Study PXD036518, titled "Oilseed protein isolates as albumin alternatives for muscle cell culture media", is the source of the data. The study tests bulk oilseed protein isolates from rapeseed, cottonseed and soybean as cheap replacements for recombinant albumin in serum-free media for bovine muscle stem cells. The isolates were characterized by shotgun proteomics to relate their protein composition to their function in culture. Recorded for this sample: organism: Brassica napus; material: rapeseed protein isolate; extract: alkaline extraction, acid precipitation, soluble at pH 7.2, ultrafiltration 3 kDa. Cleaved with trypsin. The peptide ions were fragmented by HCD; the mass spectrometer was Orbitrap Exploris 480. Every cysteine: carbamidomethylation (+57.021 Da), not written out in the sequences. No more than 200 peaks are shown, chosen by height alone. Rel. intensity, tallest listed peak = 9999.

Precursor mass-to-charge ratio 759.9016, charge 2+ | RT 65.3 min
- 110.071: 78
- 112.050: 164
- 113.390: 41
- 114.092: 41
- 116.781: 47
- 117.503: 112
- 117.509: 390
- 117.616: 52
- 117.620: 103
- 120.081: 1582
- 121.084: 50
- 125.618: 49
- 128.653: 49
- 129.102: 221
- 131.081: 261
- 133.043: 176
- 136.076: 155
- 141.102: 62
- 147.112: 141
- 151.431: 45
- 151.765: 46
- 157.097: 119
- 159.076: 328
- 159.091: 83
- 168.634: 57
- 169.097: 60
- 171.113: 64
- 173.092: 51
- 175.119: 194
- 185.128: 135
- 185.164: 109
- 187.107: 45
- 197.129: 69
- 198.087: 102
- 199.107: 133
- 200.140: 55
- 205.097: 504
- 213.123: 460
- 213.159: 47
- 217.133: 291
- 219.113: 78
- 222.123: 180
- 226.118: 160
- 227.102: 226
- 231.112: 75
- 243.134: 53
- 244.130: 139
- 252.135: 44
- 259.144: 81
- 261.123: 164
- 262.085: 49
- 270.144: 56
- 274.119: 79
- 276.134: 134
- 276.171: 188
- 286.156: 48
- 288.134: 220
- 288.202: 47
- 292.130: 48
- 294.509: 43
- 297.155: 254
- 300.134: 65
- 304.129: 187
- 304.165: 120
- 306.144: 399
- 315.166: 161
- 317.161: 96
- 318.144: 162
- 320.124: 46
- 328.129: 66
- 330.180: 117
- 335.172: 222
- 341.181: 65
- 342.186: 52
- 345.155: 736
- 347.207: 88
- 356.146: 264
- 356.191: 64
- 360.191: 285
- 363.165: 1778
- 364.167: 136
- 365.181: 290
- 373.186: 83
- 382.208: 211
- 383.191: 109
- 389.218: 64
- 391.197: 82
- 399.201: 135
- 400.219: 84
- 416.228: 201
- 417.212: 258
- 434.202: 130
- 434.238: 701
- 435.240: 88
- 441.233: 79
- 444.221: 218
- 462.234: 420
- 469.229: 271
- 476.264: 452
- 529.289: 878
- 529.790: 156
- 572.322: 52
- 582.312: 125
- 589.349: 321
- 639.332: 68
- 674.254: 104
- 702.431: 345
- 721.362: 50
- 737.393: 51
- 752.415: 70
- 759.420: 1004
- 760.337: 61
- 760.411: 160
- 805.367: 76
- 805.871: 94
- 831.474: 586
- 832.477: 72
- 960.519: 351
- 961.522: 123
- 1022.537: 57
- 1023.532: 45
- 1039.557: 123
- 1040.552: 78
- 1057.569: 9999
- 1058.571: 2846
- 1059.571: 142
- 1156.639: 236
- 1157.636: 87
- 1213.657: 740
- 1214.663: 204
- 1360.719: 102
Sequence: SAFGVPEEIIGLMR
ID confidence: 0.99
Elemental formula: C68H111N17O20S
Monoisotopic mass: 1517.7912 Da
Bond coverage: 10 of 13
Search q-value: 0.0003
Neutral mass: 1517.789 Da
What each peak is: 1057.569 (y9) | 1058.571 (y9 13C) | 363.165 (b4) | 120.081 (imm F) | 529.289 (y9++) | 345.155 (b4-H2O) | 434.238 (a5) | 831.474 (y7) | 205.097 (internal FG) | 476.264 (y4) | 462.234 (b5) | 306.144 (b3) | 960.519 (y8) | 702.431 (y6) | 159.076 (b2) | 589.349 (y5) | 469.229 (internal PEEI) | 356.146 (internal PEE) | 131.081 (a2) | 1156.639 (y10) | 227.102 (internal PE) | 335.172 (a4) | 129.102 (internal GV-CO) | 288.134 (b3-H2O) | 444.221 (b5-H2O) | 175.119 (y1) | 529.790 (y9++ 13C) | 1059.571 (y9 13C2) | 364.167 (b4 13C) | 276.134 (internal AFG) | 199.107 (internal PE-CO) | 582.312 (internal PEEII) | 1039.557 (y9-H2O) | 961.522 (y8 13C) | 304.165 (internal FGV) | 157.097 (internal GV) | 383.191 (internal GVPE) | 1360.719 (y12) | 435.240 (a5 13C) | 1157.636 (y10 13C) | 1040.552 (y9-H2O 13C) | 219.113 (internal AF) | 832.477 (y7 13C) | 197.129 (internal VP) | 639.332 (internal PEEIIG) | 171.113 (internal IG) | 243.134 (internal EI) | 572.322 (y5-NH3) | 121.084 (imm F 13C)